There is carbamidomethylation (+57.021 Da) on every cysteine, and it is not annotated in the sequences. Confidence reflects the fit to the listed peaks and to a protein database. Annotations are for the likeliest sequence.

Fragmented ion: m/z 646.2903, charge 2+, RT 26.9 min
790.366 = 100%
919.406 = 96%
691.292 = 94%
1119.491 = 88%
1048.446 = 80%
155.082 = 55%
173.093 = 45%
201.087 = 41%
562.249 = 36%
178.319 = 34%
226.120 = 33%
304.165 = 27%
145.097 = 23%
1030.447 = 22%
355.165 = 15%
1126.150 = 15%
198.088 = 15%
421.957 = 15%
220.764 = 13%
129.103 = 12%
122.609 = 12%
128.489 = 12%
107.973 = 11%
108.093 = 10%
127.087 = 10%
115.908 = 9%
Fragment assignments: 304.165 [y2], 562.249 [y4], 691.292 [y5], 790.366 [y6], 919.406 [y7], 1048.446 [y8], 1119.491 [y9], 173.093 [b2], 1030.447 [y8-H2O], 155.082 [b2-H2O], 226.120 [b3-H2O], 355.165 [b4-H2O], 145.097 [a2], 201.087 [internal-AE]
Candidates, best first: {"ATAEEVEEEER": "99%"}
PTMs: none
Calculated mass: 1290.5576 Da
Intensity explained: 82%
Protein: Ribosome biogenesis protein BRX1 homolog (BRIX1, Q8TDN6)
Residues the ladder does not order: A1-T2, E10-R11

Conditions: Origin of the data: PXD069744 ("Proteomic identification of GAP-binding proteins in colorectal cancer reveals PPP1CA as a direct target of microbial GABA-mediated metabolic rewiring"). Organism of origin: Homo sapiens. Experimental condition: strain: RKO; material: cell lysate; health: colorectal cancer; treatment: glyceraldehyde 3-phosphate. The proteins underwent trypsin digestion. Precursors were fragmented using HCD; instrument: Orbitrap Fusion Lumos.